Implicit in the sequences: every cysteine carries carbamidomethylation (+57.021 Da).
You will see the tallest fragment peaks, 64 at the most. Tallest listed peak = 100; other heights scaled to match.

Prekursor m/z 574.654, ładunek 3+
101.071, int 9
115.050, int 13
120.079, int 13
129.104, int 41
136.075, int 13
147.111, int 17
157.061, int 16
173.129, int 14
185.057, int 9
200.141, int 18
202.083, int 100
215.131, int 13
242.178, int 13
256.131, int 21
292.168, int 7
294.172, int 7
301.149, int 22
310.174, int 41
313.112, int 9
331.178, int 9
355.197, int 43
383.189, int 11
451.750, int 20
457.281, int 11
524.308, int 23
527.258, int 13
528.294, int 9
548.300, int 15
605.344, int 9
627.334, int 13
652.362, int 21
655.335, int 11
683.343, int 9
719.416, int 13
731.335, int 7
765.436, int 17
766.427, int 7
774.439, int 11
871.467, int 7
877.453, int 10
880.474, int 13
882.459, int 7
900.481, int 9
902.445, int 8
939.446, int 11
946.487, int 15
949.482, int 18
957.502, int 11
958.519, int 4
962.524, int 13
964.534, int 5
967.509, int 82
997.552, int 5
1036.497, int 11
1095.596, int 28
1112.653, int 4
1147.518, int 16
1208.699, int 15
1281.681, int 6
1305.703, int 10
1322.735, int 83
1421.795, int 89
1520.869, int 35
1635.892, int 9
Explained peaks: 101.07 (imm. Q); 129.10 (y1-18); 136.08 (imm. Y); 147.11 (y1); 185.06 (b2-17); 202.08 (b2); 301.15 (b3); 310.17 (y2); 383.19 (b4-17); 524.31 (y4); 548.30 (y9^2); 627.33 (b6); 652.36 (y5); 765.44 (y6); 880.47 (y7); 949.48 (y8-18); 957.50 (b9); 967.51 (y8); 1095.60 (y9); 1208.70 (y10); 1281.68 (b12-18); 1305.70 (y11-17); 1322.74 (y11); 1421.80 (y12); 1520.87 (y13)
Assignment: SNVVNLKSDLQTIYK
Conf.: 99%
Intensity explained: 62%
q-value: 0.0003
Protein match: T4.5 (E5676_scaffold106G001120, A0A5D3CLI6)
Measured neutral mass: 1720.940 Da
Order not shown by the fragments: S1-N2, T12-I13

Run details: The material is from Cucumis melo var. momordica. The study characterises the proteome of extracellular vesicles isolated from melon phloem sap and asks how it changes in response to aphid infestation. Vesicle samples from aphid-infested and non-infested plants were analysed; each run holds two pooled samples, with two runs per condition. The sample: material: phloem sap extracellular vesicles. Enzyme used for proteolysis: trypsin. Acquisition instrument: TripleTOF 5600.